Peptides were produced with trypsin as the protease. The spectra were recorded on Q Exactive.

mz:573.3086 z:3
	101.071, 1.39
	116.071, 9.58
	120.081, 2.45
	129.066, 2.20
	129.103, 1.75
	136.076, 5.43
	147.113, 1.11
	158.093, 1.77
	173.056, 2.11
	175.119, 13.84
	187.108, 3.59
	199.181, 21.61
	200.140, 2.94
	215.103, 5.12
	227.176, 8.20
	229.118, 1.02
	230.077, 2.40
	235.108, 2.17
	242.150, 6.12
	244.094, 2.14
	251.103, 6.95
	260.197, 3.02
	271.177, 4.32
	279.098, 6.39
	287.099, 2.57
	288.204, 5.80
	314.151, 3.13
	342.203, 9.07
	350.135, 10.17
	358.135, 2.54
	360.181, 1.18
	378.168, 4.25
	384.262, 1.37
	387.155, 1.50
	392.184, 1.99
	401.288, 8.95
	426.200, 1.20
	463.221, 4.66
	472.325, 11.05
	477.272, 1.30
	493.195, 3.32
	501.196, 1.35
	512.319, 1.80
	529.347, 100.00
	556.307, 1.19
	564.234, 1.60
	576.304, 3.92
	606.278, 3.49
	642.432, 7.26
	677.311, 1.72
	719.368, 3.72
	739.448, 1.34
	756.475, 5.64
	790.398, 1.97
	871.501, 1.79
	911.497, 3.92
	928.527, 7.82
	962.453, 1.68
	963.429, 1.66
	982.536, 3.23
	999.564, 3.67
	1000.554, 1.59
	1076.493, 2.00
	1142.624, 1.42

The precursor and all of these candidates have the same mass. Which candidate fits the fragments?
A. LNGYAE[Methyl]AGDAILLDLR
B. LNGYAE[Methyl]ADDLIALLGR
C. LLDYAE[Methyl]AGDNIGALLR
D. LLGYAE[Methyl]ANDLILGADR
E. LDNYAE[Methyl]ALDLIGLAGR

Best fit: C
b and y ions matched in the spectrum: 2 for A, 4 for B, 18 for C, 2 for D and 2 for E.

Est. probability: 90%
Annotated peaks:
101.071	internal AG-CO
129.066	internal AG
136.076	imm. Y
158.093	y1-NH3
173.056	internal GD
175.119	y1
187.108	internal AE[Methyl]-CO
199.181	a2
215.103	internal AE[Methyl]
227.176	b2
229.118	internal LD
230.077	internal DN
235.108	internal YA
242.150	internal IGA
244.094	internal AGD
251.103	internal DY-CO
271.177	y2-NH3
279.098	internal DY
287.099	internal GDN
288.204	y2
342.203	b3
350.135	internal DYA
358.135	internal AGDN
378.168	internal YAE[Methyl]
384.262	y3-NH3
387.155	internal E[Methyl]AGD
392.184	internal LDY
401.288	y3
463.221	internal LDYA
472.325	y4
493.195	internal DYAE[Methyl]
512.319	y5-NH3
529.347	y5
576.304	b5
642.432	y6
719.368	b6
739.448	y7-NH3
756.475	y7
790.398	b7
871.501	y8
911.497	y9-NH3
928.527	y9
962.453	b9
982.536	y10-NH3
999.564	y10
1076.493	b10
1142.624	y11